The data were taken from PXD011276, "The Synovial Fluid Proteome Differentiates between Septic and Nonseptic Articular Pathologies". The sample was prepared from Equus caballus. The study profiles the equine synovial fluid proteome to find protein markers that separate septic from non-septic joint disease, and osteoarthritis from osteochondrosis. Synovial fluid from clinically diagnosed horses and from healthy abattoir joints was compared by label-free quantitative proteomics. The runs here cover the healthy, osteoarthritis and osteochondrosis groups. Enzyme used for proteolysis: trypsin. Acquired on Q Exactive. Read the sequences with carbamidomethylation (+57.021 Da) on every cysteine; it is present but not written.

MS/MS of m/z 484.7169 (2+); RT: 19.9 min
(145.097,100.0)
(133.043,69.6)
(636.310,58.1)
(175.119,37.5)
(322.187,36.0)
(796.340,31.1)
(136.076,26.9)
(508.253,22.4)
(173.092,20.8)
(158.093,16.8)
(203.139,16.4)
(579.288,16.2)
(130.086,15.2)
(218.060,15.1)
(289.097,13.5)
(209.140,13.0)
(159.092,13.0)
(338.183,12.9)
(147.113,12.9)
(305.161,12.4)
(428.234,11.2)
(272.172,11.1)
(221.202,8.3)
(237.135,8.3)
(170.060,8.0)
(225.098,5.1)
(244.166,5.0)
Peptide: TACGAGEFR (prob. 0.99)
Monoisotopic mass: 967.4182 Da
Error: +1.1 ppm
Matched intensity: 73%
Bonds covered: 6 of 8
Precursor neutral mass: 967.419 Da
Stretches of unproven order: T1-A2, G6-E7
Labelled peaks:
- y(1)+, 175.12
- y(2)+, 322.19
- y(4)+, 508.25
- y(5)+, 579.29
- y(6)+, 636.31
- y(7)+, 796.34
- b(2)+, 173.09
- y(1)-NH3+, 158.09
- y(2)-NH3+, 305.16
- a(2)+, 145.10
- internal-CG, 218.06
- internal-ACG, 289.10
- immonium C(cam), 133.04